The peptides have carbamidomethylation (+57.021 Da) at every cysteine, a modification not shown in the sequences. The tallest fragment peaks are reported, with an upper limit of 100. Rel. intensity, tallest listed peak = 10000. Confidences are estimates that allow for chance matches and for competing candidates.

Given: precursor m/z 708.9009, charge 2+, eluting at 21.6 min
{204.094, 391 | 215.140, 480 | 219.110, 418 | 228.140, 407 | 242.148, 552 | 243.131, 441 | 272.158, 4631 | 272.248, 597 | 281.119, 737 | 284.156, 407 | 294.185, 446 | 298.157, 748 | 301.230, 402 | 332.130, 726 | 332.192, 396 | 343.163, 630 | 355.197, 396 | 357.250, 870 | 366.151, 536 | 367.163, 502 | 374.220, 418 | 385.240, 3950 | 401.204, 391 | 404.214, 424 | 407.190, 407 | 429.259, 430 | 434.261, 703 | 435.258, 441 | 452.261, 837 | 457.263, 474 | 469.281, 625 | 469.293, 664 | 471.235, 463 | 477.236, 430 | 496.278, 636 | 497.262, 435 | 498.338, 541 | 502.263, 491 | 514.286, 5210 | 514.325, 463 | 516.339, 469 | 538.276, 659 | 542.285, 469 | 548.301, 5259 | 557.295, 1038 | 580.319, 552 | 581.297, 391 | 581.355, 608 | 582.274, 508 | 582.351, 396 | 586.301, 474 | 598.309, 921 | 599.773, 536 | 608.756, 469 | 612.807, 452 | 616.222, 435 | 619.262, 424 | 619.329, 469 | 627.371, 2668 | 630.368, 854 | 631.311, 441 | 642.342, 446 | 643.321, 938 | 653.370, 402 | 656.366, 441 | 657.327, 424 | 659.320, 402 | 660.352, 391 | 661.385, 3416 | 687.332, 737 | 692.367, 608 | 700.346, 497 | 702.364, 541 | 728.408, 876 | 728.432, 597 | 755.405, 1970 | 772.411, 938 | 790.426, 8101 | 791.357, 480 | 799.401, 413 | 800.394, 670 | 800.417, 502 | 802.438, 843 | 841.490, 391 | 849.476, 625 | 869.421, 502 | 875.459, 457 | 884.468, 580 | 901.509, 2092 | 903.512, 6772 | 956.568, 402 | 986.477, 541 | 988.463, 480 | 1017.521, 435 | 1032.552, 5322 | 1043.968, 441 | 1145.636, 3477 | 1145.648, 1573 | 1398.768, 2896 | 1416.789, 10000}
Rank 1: TGLLELEINSISK (99%)
Chemical formula: C62H109N15O22 | Monoisotopic mass: 1415.7872 Da | Error: +0.1 ppm | Matched intensity: 56% | Bond coverage: 7 of 12 | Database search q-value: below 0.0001 | Species: Saccharomyces cerevisiae | Precursor neutral mass: 1415.787 Da
Explained peaks: {"y4": 434.261, "y5": 548.301, "y6": 661.385, "y7": 790.426, "y8": 903.512, "y8²⁺": 452.261, "y9": 1032.552, "y10": 1145.636, "b3": 272.158, "b4": 385.240, "b5": 514.286, "b6": 627.371, "y7-H2O": 772.411, "b5-H2O": 496.278, "a4": 357.250, "prec": 1416.789, "int. LE-CO": 215.140, "int. LE": 243.131}

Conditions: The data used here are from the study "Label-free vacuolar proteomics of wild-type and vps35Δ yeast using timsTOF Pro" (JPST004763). The biological material was derived from Saccharomyces cerevisiae. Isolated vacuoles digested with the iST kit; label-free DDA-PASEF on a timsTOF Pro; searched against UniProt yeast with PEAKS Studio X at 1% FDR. The sample: strain: BY4741; material: isolated vacuoles; genotype: vps35 deletion; time: stationary phase. The digesting enzyme was trypsin. Spectra were acquired on timsTOF Pro.